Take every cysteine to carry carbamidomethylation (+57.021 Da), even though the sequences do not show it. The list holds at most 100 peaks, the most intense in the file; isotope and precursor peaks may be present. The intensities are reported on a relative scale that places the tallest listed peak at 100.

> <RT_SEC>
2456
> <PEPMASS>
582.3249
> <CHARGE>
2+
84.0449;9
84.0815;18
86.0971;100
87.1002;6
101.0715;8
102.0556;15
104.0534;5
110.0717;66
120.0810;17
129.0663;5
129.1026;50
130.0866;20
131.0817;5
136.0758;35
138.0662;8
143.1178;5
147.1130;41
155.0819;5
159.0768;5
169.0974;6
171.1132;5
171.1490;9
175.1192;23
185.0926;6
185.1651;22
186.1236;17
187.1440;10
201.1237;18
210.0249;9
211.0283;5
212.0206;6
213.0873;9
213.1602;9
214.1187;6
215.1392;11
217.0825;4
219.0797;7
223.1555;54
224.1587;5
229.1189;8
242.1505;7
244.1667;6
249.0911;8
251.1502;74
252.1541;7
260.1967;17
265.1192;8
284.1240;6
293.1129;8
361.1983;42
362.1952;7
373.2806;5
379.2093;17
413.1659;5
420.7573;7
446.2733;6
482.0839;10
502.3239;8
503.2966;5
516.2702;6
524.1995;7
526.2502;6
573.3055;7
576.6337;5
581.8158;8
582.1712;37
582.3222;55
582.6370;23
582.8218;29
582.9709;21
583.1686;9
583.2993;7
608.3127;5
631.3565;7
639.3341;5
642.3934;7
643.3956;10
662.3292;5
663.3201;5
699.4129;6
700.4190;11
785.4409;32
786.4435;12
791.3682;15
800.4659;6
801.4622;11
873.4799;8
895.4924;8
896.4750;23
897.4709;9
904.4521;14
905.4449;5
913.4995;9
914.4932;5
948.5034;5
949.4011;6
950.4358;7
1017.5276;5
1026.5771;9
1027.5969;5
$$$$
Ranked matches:
1. HLQPADELLK (0.99)
Modifications: none | Calculated monoisotopic mass: 1162.6346 Da | Explained intensity: 59% | Backbone bonds with an ion: 7 of 9 | Neutral mass: 1162.635 Da
Peaks accounted for: 86.0971 is L/I immonium, 251.1502 is b2, 110.0717 is H immonium, 582.3222 is precursor++, 223.1555 is a2, 129.1026 is y1-H2O, 361.1983 is b3-H2O, 147.1130 is y1, 785.4409 is y7, 582.8218 is precursor++ isotope, 896.4750 is y8-NH3, 130.0866 is y1-NH3, 84.0815 is K-NH3 immonium, 260.1967 is y2, 379.2093 is b3, 102.0556 is E immonium, 791.3682 is b7, 904.4521 is b8, 786.4435 is y7 isotope, 84.0449 is E-H2O immonium, 913.4995 is y8, 897.4709 is y8-NH3 isotope, 1026.5771 is y9, 895.4924 is y8-H2O, 101.0715 is Q immonium, 502.3239 is y4, 252.1541 is b2 isotope, 242.1505 is internal LQ, 526.2502 is internal PADEL, 87.1002 is L/I immonium isotope, 284.1240 is internal PAD, 169.0974 is internal PA, 662.3292 is b6, 413.1659 is internal PADE, 224.1587 is a2 isotope, 373.2806 is y3, 639.3341 is internal PADELL, 1017.5276 is b9

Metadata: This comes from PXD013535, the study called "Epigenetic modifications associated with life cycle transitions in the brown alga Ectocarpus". This one is from Ectocarpus siliculosus. Experimental condition: strain: Ec32; material: histones from isolated nuclei; extract: acid-extracted histones, SDS-PAGE gel band, protease digest. Protease: trypsin. The spectra come from Q Exactive HF-X, and fragmentation was by HCD.